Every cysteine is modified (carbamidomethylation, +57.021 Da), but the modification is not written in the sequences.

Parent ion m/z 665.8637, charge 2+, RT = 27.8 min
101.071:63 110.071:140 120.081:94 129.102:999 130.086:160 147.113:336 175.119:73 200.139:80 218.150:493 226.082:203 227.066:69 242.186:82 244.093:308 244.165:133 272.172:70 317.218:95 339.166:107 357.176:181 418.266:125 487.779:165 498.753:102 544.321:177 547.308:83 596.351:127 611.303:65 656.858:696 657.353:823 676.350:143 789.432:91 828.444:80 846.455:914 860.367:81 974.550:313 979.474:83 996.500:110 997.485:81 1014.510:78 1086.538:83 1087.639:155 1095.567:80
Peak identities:
147.113: y1
218.150: y2
317.218: y3
418.266: y4
547.308: y5
676.350: y6
789.432: y7
846.455: y8
974.550: y9
487.779: y9^2+
1087.639: y10
544.321: y10^2+
244.093: b2
357.176: b3
1014.510: b9
129.102: y1-H2O
130.086: y1-NH3
200.139: y2-H2O
828.444: y8-H2O
226.082: b2-H2O
227.066: b2-NH3
339.166: b3-H2O
996.500: b9-H2O
997.485: b9-NH3
498.753: b9-H2O^2+
1095.567: b10-H2O
101.071: a1
656.858: precursor-H2O^2+
657.353: precursor-NH3^2+
242.186: LK internal
Putative peptide: QDLKGLEETVAK
Match confidence: very high, 99%
Modifications: none
Error: -0.9 ppm
Bonds covered: 10 of 11
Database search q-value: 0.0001
Protein's organism: Homo sapiens

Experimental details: The sample derives from Homo sapiens. Sample conditions: material: right atrium biopsy; clinical group: mitral valve regurgitation; fraction: 8. The digestion used trypsin. Precursors were fragmented using HCD; instrument: Q Exactive.